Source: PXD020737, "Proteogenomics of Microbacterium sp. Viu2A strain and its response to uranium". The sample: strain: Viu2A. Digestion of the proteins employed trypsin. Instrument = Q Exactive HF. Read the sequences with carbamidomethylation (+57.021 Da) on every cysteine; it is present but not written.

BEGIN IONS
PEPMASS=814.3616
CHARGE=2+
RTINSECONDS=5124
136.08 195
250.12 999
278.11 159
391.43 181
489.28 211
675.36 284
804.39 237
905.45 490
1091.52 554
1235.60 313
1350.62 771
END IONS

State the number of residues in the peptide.
It contains 14 residues.

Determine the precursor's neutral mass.
1626.709 Da, obtained as 2 × (m/z − 1.00728).

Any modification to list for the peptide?
No modifications to list.

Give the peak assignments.
y5 489.28
y6 +W 675.36
y7 +E 804.39
y8 +T 905.45
y9 +W 1091.52
y11 +GS 1235.60
y12 +D 1350.62
b2 +NY 278.11
a2 250.12
immonium Y 136.08

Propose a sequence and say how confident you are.
NYDGSWTEWGSAVR (99%)

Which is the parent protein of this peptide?
Sulfurtransferase (NS220_17160, A0A147ESU7, Microbacterium testaceum), residues 272 to 285 (not unique: other genes encoding it, 5).

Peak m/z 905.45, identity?
Peak at m/z 905.45, assigned y8: the last 8 residues (TEWGSAVR), charge 1+.